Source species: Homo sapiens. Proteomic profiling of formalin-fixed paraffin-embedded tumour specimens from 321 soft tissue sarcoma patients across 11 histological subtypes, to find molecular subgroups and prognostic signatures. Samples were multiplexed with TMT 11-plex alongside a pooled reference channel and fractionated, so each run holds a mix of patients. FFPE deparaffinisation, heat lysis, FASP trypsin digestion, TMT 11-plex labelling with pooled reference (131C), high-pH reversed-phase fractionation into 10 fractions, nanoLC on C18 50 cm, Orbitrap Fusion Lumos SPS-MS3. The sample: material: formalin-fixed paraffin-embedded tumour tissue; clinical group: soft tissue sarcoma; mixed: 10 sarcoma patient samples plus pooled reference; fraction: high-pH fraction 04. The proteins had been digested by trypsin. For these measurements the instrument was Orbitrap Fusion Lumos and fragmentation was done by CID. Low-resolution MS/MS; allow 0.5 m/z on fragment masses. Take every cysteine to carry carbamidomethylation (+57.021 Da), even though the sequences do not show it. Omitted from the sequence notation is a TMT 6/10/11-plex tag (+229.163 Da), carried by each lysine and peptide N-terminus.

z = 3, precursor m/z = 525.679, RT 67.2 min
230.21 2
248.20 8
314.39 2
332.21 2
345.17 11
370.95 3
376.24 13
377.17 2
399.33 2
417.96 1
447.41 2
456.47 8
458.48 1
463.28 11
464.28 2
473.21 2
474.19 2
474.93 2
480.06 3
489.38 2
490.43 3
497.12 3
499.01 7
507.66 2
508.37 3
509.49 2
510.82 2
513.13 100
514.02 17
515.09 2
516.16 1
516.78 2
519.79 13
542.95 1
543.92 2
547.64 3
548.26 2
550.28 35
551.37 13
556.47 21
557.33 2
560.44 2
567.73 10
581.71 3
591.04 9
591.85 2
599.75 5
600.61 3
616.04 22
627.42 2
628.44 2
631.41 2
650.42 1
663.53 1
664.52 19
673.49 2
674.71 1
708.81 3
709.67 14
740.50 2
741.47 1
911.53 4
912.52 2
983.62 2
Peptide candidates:
#1 KIPDSISK | 0.60
Matched peaks: 376.24 y1, 377.17 y1 isotope, 463.28 y2, 464.28 y2 isotope, 519.79 parent-H2O^3+